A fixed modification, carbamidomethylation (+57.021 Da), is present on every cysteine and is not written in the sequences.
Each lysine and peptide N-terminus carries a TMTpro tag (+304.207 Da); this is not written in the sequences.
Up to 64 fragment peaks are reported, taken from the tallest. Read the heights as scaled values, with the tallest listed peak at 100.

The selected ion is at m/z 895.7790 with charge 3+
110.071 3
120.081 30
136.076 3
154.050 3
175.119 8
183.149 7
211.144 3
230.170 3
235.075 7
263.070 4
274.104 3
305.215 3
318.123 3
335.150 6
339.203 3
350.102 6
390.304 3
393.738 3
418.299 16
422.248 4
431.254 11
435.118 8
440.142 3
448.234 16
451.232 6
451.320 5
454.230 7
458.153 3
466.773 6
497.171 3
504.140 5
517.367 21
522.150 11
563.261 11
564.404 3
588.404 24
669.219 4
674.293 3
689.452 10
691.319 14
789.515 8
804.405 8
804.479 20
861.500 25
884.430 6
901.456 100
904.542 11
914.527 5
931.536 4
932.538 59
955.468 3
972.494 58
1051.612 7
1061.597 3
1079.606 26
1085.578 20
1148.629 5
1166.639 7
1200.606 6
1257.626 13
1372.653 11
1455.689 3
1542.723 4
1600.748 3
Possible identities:
- LVATDGAFSM(ox)DGDIAPLQDICR (prob. 99%)
Mods: oxidation on M10
Chemical formula: C108[13C]7H186N28[15N]2O39S2
Intensity explained: 88%
Source protein: 2-amino-3-ketobutyrate coenzyme A ligase, mitochondrial (Gcat, O88986)
Neutral mass: 2684.315 Da
Order taken from the database: none
Annotated peaks: {"y7": 901.456, "b7": 932.538, "y8": 972.494, "imm. F": 120.081, "b8": 1079.606, "b6": 861.500, "b3": 588.404, "b2": 517.367, "b5": 804.479, "y9": 1085.578, "b1": 418.299, "y3": 448.234, "y5": 691.319, "y11": 1257.626, "y4": 563.261, "a7": 904.542, "y12": 1372.653, "b4": 689.452, "int(M(ox)DGD)": 435.118, "y1": 175.119, "y6": 804.405, "int(PLQD)": 454.230, "int(PL-CO)": 183.149, "b9": 1166.639, "a8": 1051.612, "int(SM(ox))": 235.075, "y10": 1200.606, "y7-NH3": 884.430, "int(SM(ox)D)": 350.102, "y7^2+": 451.232, "y2": 335.150, "b9-H2O": 1148.629, "b7-H2O": 914.527, "int(M(ox)D)": 263.070, "y14-CH4SO": 1542.723, "int(PLQ)": 339.203, "int(PL)": 211.144, "int(TDG)": 274.104, "y8-NH3": 955.468, "a1": 390.304, "cleaved tag": 305.215, "y13-CH4SO": 1455.689, "y5-NH3": 674.293, "y2-NH3": 318.123, "int(FSM(ox)D)": 497.171, "b13": 1600.748, "b8-H2O": 1061.597}

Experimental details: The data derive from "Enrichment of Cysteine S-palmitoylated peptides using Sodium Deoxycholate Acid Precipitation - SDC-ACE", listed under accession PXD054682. The study's record names Acyrthosiphon pisum and Mus musculus. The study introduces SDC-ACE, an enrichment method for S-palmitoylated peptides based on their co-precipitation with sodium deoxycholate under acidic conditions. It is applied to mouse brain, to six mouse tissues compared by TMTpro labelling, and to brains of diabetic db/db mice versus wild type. Conditions of this sample: material: tissue membrane protein fraction (pooled TMT mix of six tissues); tmt channels: kidney, heart, brain, liver, brown adipose tissue, white adipose tissue (2 replicates each), tissue mixture; extract: SDC-ACE enriched de-palmitoylated peptides; method: TMTpro labelling, high pH RP fractionation, Orbitrap Exploris 480, HCD; fraction: high pH fraction 04. Protease for the digest: trypsin. Fragmentation used: HCD.